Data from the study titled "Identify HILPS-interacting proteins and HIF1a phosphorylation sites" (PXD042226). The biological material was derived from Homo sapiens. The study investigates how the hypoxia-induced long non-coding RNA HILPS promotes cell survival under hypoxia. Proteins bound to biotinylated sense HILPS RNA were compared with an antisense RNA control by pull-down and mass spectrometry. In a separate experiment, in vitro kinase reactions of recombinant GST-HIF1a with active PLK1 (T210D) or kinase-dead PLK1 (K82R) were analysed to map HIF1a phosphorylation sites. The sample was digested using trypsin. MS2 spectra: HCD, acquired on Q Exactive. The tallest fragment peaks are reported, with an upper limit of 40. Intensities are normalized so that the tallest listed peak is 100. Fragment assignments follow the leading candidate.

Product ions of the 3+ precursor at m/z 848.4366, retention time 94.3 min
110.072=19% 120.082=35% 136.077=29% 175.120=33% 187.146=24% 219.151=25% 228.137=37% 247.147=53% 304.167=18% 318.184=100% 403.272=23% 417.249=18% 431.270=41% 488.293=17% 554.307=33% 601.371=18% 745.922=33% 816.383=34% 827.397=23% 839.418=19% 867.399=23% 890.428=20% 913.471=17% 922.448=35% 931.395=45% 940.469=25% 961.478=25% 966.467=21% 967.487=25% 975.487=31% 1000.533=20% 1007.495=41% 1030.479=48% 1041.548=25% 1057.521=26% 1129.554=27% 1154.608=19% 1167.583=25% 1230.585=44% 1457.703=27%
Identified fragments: y1 +R 175.120, y2 +E 304.167, y3 +I 417.249, y4 +H 554.307, y6 +M(ox)D 816.383, y7 +D 931.395, y8 +V 1030.479, y9 +V 1129.554, y10 +T 1230.585, y13 +GGL 1457.703, y18(2+) 922.448, y20(2+) +GL 1007.495, b2 +VF 247.147, b3 +A 318.184, b4 +L 431.270, y7-CH4SO 867.399, y8-CH4SO 966.467, a2 219.151, a4 403.272, int GLG 228.137, immonium H 110.072, immonium F 120.082
Call: VFALVGLGAGNSGGLTVVDM(ox)DHIER
Confidence in the match: firm
Mods: oxidation on M20 | Chemical formula: C110H179N31O36S | Theoretical neutral mass: 2542.2850 Da | Precursor error: +1.2 ppm | Intensity explained: 65% | Bond coverage: 15 of 24 | From protein: Ubiquitin-like modifier-activating enzyme 7 (UBA7, P41226) | Protein positions: 450-474 | Species: Homo sapiens | Precursor neutral mass: 2542.288 Da